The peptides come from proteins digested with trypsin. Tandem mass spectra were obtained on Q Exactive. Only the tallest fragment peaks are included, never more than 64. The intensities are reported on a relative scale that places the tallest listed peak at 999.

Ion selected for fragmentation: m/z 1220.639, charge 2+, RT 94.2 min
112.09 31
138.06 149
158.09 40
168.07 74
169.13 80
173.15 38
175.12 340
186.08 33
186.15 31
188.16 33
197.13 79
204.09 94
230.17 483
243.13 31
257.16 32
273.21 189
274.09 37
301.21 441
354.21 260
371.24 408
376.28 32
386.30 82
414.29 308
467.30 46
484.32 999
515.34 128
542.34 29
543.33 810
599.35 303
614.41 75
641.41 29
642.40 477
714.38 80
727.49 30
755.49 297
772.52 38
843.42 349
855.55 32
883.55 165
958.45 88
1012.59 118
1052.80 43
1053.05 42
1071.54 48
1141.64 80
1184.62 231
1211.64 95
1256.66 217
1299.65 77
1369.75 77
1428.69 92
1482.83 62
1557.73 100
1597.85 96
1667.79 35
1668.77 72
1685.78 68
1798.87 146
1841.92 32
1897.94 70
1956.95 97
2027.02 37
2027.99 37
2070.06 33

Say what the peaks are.
112.09 (Imm-R-NH3); 158.09 (y1-NH3); 169.13 (internal PV-CO); 175.12 (y1); 197.13 (internal PV); 230.17 (tag ion); 243.13 (internal LE); 257.16 (y2-NH3); 273.21 (a1); 301.21 (b1); 354.21 (y3-NH3); 371.24 (y3); 386.30 (a2); 414.29 (b2); 467.30 (y4-NH3); 484.32 (y4); 515.34 (a3); 543.33 (b3); 599.35 (y5); 614.41 (a4); 642.40 (b4); 714.38 (y6); 727.49 (a5); 755.49 (b5); 843.42 (y7); 855.55 (a6); 883.55 (b6); 958.45 (y8); 1012.59 (b7); 1071.54 (y9); 1141.64 (b8); 1184.62 (y10); 1211.64 (prec-H2O²⁺); 1256.66 (b9); 1299.65 (y11); 1369.75 (b10); 1428.69 (y12); 1482.83 (b11); 1557.73 (y13); 1597.85 (b12); 1667.79 (y14-H2O); 1668.77 (y14-NH3); 1685.78 (y14); 1798.87 (y15); 1841.92 (b14); 1897.94 (y16); 1956.95 (b15)

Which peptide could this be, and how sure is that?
{"(tmt)-ALEVLQEEDLIDEDDIPVR": "near certain, 99%"}

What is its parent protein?
C4a anaphylatoxin (LOC481722, A0A8P0PB17), residues 911 to 929 (other genes whose proteins hold it: 1).

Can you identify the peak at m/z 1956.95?
At m/z 1956.95: b15, corresponding to the first 15 residues (ALEVLQEEDLIDEDD), charge 1+.

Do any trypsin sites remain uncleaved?
Zero.